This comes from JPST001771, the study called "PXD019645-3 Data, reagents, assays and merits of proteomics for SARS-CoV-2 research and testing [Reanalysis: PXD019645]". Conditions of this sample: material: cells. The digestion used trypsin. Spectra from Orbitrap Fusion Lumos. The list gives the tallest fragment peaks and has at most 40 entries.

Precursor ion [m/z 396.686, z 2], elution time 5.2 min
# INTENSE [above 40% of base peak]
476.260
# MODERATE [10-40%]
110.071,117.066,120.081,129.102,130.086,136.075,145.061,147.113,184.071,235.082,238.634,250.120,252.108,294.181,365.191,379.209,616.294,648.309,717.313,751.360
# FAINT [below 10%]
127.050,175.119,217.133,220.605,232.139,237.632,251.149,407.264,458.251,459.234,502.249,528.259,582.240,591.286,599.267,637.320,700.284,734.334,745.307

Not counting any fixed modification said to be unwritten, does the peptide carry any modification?
None to report.

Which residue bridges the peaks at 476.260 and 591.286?
Gap: 115.026 | Match: aspartate (D) | Residue mass: 115.027

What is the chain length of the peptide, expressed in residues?
It contains 8 residues.

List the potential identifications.
GSGDPFGR [firm]

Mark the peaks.
  175.119 y1
  232.139 y2
  379.209 y3
  476.260 y4
  238.634 y4++
  591.286 y5
  648.309 y6
  145.061 b2
  458.251 y4-H2O
  459.234 y4-NH3
  127.050 b2-H2O
  184.071 b3-H2O
  117.066 a2
  120.081 F immonium

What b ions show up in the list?
b2.

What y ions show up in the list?
y1, y2, y3, y4, y5 and y6.

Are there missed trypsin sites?
No missed sites.

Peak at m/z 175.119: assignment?
m/z 175.119 represents y1, namely the last residue (R), charge 1+.